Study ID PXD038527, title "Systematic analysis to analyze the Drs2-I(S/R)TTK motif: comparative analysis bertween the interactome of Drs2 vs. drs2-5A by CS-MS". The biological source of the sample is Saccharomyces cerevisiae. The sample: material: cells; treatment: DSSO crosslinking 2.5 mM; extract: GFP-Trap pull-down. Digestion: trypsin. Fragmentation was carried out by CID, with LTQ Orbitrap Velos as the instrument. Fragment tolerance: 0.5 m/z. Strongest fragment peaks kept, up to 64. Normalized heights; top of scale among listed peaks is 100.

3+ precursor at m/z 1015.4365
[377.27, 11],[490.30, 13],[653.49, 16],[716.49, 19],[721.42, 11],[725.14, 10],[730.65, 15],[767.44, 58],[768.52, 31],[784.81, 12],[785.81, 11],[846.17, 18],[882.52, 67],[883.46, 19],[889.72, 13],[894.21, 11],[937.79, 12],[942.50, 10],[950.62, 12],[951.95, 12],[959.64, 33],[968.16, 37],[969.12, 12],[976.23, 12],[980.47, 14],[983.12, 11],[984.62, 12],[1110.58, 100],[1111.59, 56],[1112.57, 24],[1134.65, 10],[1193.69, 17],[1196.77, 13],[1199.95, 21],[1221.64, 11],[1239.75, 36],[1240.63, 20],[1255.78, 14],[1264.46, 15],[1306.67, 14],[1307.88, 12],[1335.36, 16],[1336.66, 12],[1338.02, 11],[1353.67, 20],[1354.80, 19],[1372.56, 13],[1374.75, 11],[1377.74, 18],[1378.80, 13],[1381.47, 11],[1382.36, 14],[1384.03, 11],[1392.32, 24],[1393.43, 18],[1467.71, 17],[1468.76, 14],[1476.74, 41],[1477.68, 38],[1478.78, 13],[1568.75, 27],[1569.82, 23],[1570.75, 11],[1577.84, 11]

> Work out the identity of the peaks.
y3 377.27 | y4 490.30 | y5 653.49 | y6 767.44 | y7 882.52 | y9 1110.58 | y10 1239.75 | y11 1353.67 | y12 1467.71 | y13 1568.75 | y13++ 784.81 | y21++ 1264.46 | y23++ 1381.47 | b11 1306.67 | b12 1377.74 | b13 1476.74 | b14 1577.84 | b17++ 968.16 | b21++ 1196.77 | b24++ 1392.32 | y8-NH3 980.47 | y10-H2O 1221.64 | y11-NH3 1336.66 | y6 isotope 768.52 | y7 isotope 883.46 | y9 isotope 1111.59 | y10 isotope 1240.63 | y11 isotope 1354.80 | b12 isotope 1378.80 | y12 isotope 1468.76 | b13 isotope 1477.68 | y13 isotope 1569.82

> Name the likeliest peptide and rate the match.
GPESFEMNHYNAVTNNELDDNYLDSR
Estimated confidence: almost certain

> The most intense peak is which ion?
For m/z 1110.58, the assignment is y9: the last 9 residues (LDDNYLDSR), charge 1+.

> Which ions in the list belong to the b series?
b11, b12, b13, b14, b17, b21 and b24.